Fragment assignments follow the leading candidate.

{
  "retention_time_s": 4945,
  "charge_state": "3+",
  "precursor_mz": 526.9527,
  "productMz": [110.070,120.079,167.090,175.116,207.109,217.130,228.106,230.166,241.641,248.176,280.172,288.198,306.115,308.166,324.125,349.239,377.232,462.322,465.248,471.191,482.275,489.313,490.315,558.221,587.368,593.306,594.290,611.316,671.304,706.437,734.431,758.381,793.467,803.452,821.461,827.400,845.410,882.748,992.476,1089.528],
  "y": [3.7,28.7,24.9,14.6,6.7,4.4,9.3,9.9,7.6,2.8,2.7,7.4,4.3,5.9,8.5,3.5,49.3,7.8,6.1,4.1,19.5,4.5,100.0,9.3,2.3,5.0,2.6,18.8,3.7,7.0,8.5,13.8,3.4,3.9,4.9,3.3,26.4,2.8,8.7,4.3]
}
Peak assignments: y_1 (175.116); y_2 (288.198); y_3 (482.275); y_3 2+ (241.641); y_4 (611.316); y_5 (758.381); y_6 (845.410); y_7 (992.476); y_8 (1089.528); b_1 (377.232); b_2 (490.315); b_3 (587.368); b_4 (734.431); b_5 (821.461); y_3-NH3 (465.248); y_4-H2O (593.306); y_4-NH3 (594.290); y_6-H2O (827.400); b_5-H2O (803.452); a_1 (349.239); a_2 (462.322); a_4 (706.437); a_5 (793.467); internal H[+57.0215]I-CO (280.172); internal EH[+57.0215]-H2O (306.115); internal H[+57.0215]I (308.166); internal EH[+57.0215] (324.125); internal FEH[+57.0215] (471.191); internal SFEH[+57.0215] (558.221); imm H (110.070); imm F (120.079); whole tag (230.166)
Best hit: [+229.1629]-FLPFSFEH[+57.0215]IR (90%)
Calculated monoisotopic mass: 1577.8557 Da
Precursor mass error: -12.3 ppm
Explained intensity: 87%
From protein: V-type proton ATPase 116 kDa subunit a 1 (Atp6v0a1, Q9Z1G4)
Measured neutral mass: 1577.836 Da

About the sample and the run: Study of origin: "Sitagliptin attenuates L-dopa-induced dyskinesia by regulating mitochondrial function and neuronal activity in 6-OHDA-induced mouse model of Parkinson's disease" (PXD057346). The material is from Mus musculus. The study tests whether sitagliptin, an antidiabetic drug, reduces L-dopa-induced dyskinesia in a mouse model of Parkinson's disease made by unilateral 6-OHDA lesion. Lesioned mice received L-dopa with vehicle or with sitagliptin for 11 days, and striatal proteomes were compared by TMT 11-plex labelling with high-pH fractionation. Sample conditions: run type: fraction series; material: striatum; mixed conditions: vehicle + L-dopa and sitagliptin + L-dopa; fraction: fraction 03. The sample was digested using trypsin. Measured on Orbitrap Exploris 240 (HCD).